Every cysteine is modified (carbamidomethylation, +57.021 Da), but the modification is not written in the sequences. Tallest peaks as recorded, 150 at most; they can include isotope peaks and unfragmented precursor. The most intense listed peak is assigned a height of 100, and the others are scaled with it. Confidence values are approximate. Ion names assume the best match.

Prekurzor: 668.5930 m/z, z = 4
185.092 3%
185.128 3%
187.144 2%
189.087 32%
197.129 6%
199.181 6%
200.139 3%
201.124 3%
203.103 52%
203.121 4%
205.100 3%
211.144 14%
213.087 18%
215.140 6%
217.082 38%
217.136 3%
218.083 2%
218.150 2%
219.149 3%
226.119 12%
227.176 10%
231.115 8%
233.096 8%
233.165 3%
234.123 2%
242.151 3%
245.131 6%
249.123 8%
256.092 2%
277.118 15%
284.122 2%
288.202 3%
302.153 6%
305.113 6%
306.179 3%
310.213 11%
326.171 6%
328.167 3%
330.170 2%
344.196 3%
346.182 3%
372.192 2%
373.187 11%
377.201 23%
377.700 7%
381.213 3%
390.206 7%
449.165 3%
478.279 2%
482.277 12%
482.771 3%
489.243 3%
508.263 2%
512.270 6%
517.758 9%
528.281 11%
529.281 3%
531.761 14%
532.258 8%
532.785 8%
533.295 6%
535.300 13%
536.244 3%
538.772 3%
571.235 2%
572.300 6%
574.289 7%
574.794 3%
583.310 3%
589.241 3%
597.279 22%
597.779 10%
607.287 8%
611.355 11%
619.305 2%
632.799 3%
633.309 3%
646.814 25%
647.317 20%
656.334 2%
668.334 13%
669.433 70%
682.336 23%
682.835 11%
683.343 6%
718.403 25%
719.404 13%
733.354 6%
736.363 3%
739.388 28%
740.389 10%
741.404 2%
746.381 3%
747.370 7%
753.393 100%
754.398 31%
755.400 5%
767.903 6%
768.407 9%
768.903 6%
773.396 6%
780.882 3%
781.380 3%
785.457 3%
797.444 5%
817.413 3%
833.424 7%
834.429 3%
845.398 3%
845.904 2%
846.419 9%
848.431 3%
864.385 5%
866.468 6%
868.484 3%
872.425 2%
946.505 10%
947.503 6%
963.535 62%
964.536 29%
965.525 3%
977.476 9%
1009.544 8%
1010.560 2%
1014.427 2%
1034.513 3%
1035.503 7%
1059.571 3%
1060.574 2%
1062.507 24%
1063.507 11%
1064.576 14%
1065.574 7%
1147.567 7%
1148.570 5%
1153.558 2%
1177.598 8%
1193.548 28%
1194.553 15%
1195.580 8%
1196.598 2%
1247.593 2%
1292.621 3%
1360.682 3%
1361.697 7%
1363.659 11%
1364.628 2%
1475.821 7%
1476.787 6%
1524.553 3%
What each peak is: int(AL) 185.13 | a2 189.09 | y2-H2O 200.14 | y2-NH3 201.12 | int(VM-CO) 203.12 | int(MT-CO) 205.10 | int(PL) 211.14 | b2 217.08 | int(LM-CO) 217.14 | b2 isotope 218.08 | y2 218.15 | int(PQ) 226.12 | int(VM) 231.12 | int(MT) 233.10 | int(LM) 245.13 | int(FE-CO) 249.12 | int(FE) 277.12 | int(MVA) 302.15 | int(LMT-H2O) 328.17 | b3 330.17 | int(LMT) 346.18 | int(PQF) 373.19 | y6++ 377.20 | y6++ isotope 377.70 | y3 381.21 | y4 528.28 | y4 isotope 529.28 | b10++ 531.76 | b10++ isotope 532.26 | y9++ 532.79 | b6 572.30 | b11++ 597.28 | b11++ isotope 597.78 | int(PQFYA) 607.29 | b12++ 646.81 | b12++ isotope 647.32 | y5 656.33 | b13++ 682.34 | b13++ isotope 682.84 | y6-NH3 736.36 | y6 753.39 | y6 isotope 754.40 | y6 2nd isotope 755.40 | y7 866.47 | y8-NH3 946.51 | y8-NH3 isotope 947.50 | y8 963.54 | y8 isotope 964.54 | a10 1034.51 | b10 1062.51 | b10 isotope 1063.51 | y9 1064.58 | y9 isotope 1065.57 | y10-H2O 1177.60 | b11 1193.55 | b11 isotope 1194.55 | b12 1292.62 | b13 1363.66
Peptide call: SELGGKFEDVMVALMTPLPQFYAK
Confidence: firm
Elemental formula: C123H191N27O35S2
Share of listed intensity explained: 55%
Cleavages seen: 15 of 23
From protein: Annexin (PSYICH_LOCUS8750, A0A9P0GAD9)
Observed mass: 2670.343 Da

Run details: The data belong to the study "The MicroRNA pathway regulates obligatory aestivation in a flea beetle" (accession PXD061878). The sample analysed here came from Psylliodes chrysocephalus. Sample conditions: material: whole body, adult females (pool of 4). The protease used was trypsin. Mass spectrometer: Q Exactive. Fragmentation method: HCD.